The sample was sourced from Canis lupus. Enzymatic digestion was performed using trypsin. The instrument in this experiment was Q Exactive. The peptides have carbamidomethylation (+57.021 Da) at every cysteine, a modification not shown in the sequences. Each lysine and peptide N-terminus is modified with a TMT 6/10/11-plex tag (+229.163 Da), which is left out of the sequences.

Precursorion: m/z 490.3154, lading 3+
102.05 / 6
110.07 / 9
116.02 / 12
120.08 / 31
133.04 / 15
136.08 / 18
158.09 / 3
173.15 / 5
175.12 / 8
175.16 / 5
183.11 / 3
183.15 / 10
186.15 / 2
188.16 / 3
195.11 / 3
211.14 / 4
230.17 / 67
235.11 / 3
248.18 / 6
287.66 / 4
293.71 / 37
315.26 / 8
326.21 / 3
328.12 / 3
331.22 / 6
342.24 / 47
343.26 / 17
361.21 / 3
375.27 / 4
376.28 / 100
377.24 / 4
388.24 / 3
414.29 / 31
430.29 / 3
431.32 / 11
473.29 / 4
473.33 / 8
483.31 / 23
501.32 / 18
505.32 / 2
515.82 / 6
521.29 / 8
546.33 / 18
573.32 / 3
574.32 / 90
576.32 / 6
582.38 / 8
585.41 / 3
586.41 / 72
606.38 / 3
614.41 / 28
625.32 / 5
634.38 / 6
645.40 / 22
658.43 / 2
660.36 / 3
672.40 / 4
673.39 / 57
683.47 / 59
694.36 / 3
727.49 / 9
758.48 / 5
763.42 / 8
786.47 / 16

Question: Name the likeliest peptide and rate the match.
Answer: IACVLPPLK
Confidence in the match: confident, 99%

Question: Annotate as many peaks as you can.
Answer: imm. C(cam) (133.04) | int. LP-28 (183.15) | int. PP (195.11) | int. LP (211.14) | intact tag (230.17) | y3^2 (293.71) | a1 (315.26) | y4^2 (342.24) | b1 (343.26) | y1 (376.28) | b2 (414.29) | a3 (546.33) | b3 (574.32) | y3 (586.41) | a4 (645.40) | b4 (673.39) | y4 (683.47) | a5 (758.48) | b5 (786.47)

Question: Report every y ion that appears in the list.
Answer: y1, y3 and y4.

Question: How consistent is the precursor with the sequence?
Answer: The expected m/z is 490.3157, making the error -0.6 ppm.